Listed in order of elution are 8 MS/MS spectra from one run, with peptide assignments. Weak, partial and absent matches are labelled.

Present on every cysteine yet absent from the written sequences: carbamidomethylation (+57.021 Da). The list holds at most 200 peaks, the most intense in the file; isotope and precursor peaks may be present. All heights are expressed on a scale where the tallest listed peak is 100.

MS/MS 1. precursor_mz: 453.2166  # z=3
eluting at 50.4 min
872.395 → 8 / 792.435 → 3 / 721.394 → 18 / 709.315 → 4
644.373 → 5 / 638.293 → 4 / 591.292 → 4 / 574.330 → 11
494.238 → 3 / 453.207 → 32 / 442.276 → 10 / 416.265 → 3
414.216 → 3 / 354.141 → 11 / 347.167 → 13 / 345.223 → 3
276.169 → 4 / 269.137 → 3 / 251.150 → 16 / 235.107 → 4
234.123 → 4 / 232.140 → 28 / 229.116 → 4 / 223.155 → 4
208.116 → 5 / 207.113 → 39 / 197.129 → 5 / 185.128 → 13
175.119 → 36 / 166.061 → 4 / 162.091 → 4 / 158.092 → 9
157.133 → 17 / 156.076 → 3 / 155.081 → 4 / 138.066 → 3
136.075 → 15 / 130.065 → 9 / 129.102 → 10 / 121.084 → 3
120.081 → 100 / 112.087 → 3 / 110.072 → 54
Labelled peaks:
175.12	y(1) +R
232.14	y(2) +G
347.17	y(3) +D
494.24	y(4) +F
638.29	y(6) +GS
709.32	y(7) +A
872.40	y(8) +Y
235.11	b(2) +SF
158.09	y(1)-NH3
234.12	b(4)-H2O^2
207.11	a(2)
223.16	internal LH-CO
251.15	internal LH
414.22	internal LHY
110.07	Imm-H
112.09	Imm-R-NH3
120.08	Imm-F
136.08	Imm-Y
121.08	Imm-F iso1
208.12	a(2) iso1
Proposed peptide: SFLHYAGSFDGR as its M+1 isotope - 99%
Measured neutral mass: 1356.628 Da (M+1 peak) | Order taken from the database: S1-F2, L3-H4, G7-S8

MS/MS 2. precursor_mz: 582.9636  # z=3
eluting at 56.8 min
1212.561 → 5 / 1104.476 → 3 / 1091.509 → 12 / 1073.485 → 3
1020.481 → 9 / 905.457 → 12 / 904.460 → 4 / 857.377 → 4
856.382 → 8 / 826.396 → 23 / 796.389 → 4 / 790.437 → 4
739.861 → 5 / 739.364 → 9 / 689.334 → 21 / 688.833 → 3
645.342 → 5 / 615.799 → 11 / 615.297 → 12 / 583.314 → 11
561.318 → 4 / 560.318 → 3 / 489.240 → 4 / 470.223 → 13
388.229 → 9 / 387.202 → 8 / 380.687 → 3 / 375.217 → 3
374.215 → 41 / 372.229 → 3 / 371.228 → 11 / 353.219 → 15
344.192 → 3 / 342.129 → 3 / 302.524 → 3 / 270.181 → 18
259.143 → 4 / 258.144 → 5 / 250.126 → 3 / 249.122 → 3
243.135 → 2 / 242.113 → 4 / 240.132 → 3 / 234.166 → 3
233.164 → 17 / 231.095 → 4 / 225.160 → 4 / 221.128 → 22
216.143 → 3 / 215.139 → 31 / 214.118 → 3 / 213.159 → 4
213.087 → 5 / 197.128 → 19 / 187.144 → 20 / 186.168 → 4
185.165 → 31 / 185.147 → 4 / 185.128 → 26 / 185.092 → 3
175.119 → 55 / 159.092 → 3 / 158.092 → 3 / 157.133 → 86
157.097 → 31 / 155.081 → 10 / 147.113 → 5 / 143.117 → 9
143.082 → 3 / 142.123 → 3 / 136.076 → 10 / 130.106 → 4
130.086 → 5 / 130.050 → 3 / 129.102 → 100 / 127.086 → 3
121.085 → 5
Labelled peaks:
175.12	y(1) +R
374.22	y(3) +AQ
489.24	y(4) +D
645.34	y(5) +R
380.69	y(6)^2 +D
615.30	y(11)^2
688.83	y(12)^2 +F
157.10	b(2) +GV
270.18	b(3) +I
371.23	b(4) +T
158.09	y(1)-NH3
1212.56	y(11)-NH3
353.22	b(4)-H2O
129.10	a(2)
240.13	internal GSL-H2O
242.11	internal PGS
258.14	internal GSL
470.22	internal PGSLD
130.11	a(2) iso1
372.23	b(4) iso1
375.22	y(3) iso1
615.80	y(11)^2 iso1
Proposed peptide: GVITFPGSLDDRDAQR - 99%
Precursor mass error: -0.4 ppm | Measured neutral mass: 1745.869 Da | Order taken from the database: G1-V2, P6-D10, A14-Q15

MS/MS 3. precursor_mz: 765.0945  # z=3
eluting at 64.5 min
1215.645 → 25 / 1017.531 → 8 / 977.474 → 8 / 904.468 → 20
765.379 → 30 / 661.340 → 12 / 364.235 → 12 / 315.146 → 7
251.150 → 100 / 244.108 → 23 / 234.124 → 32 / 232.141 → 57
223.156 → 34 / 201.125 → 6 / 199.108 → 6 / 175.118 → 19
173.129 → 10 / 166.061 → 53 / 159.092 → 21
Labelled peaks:
175.12	y(1) +R
232.14	y(2) +G
661.34	y(5) +WKD
251.15	b(2) +IH
364.24	b(3) +L
223.16	a(2)
173.13	internal TV-CO
201.13	internal TV
159.09	Imm-W
Proposed peptide: IHLAYRPGVPLVDTVWKDGR as its M+1 isotope - 90%
Measured neutral mass: 2292.262 Da (M+1 peak) | Order taken from the database: I1-H2, A4-V15, W16-D18

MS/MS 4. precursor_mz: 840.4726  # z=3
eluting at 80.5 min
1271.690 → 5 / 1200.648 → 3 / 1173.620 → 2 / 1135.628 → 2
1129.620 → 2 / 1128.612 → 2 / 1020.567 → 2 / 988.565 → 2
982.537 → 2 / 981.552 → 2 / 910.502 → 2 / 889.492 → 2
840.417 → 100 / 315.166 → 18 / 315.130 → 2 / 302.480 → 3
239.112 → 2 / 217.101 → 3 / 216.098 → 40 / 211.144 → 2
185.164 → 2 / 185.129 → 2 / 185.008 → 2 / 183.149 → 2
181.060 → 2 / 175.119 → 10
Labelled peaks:
910.50	y(8)
981.55	y(9) +A
1128.61	y(10) +F
216.10	b(2) +SQ
315.17	b(3) +V
1020.57	b(10)
185.13	internal IA
239.11	internal TH
217.10	b(2) iso1
1129.62	y(10) iso1
Proposed peptide: SQVIAVTHLAQVAAFANNHLSVVK as its M+2 isotope - 80% or none of these - 20%
Measured neutral mass: 2518.396 Da (M+2 peak)

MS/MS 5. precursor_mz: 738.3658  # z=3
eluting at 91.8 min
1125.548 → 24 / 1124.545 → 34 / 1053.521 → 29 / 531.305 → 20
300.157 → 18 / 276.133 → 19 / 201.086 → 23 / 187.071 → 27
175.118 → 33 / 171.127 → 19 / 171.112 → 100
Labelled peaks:
175.12	y(1) +R
531.31	y(4) +GLW
1053.52	y(9)
1124.55	y(10) +A
171.11	b(2) +GL
300.16	b(3) +E
187.07	internal EG
201.09	internal EA
276.13	internal GFA
1125.55	y(10) iso1
Proposed peptide: GLEAEGFAVDVAHNGVDGLWR as its M+1 isotope - 90%
Measured neutral mass: 2212.076 Da (M+1 peak) | Order taken from the database: G1-L2, A4-V11, H13-D17, G18-W20

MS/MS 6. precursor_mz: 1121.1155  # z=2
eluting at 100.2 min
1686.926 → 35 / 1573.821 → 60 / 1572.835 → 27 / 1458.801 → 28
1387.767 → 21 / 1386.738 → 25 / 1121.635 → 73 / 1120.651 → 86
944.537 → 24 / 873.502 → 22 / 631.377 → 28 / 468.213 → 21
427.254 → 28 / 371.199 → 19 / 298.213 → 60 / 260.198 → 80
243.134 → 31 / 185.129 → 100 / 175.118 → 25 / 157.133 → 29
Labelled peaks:
260.20	y(2) +LK
631.38	y(6)
873.50	y(8) +LE
944.54	y(9) +A
1386.74	y(13)
1572.84	y(15) +DA
185.13	b(2) +AL
298.21	b(3) +I
427.25	b(4) +E
157.13	a(2)
243.13	internal IE
Proposed peptide: ALIEQLDADAQKALEANSVLK as its M+1 isotope - 90%
Measured neutral mass: 2240.216 Da (M+1 peak) | Order taken from the database: A1-L2, Q5-L6, D7-A8, D9-K12, L14-E15, A16-V19, L20-K21

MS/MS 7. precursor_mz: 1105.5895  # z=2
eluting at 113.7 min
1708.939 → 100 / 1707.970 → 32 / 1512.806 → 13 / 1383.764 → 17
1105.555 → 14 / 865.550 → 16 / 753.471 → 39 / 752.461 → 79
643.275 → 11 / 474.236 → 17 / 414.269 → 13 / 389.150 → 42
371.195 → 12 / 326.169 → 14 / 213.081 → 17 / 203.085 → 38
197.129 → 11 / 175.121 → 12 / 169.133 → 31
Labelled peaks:
414.27	y(4)
752.46	y(8)
865.55	y(9) +L
203.09	b(2) +MA
389.15	b(4) +EG
326.17	internal PVE
371.20	internal AEGI
643.28	internal PVEGME
753.47	y(8) iso1
Proposed peptide: MAEGIPVEGMESLLPAVAGPLK as its M+1 isotope - 60% or none of these - 40%
Measured neutral mass: 2209.164 Da (M+1 peak)

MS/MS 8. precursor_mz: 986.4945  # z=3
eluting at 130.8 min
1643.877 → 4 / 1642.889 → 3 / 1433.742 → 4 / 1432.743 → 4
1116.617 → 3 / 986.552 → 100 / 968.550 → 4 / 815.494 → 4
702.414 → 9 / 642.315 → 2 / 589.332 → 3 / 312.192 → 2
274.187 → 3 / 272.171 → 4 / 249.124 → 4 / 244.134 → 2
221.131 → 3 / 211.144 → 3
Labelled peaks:
589.33	y(5)
702.41	y(6) +L
815.49	y(7) +L
1116.62	y(9) +DW
1432.74	y(12) +TTN
1642.89	y(14) +PI
249.12	b(2) +TF
221.13	a(2)
211.14	internal PI
312.19	internal PIT
1433.74	y(12) iso1
Proposed peptide: TFMLGYQTTDGVPITTNDWLLSDVLR as its M+1 isotope - 65% or TFMLGYQ[+0.9840]TTDGVPITTNDWLLSDVLR - 20% or none of these - 15%
Either deamidation, or the instrument picked a heavier isotope.
Measured neutral mass: 2956.462 Da (M+1 peak)

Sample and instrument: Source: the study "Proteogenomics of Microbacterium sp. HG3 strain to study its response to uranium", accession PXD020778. Organism: Microbacterium sp. Proteins were separated by SDS-PAGE, gel bands were excised and digested with trypsin, and peptides were analysed by nanoLC-MS/MS with a 180-min gradient on a Q Exactive HF. The sample: strain: HG3. Enzymatic digestion was performed using trypsin. Tandem mass spectra were obtained on Q Exactive HF.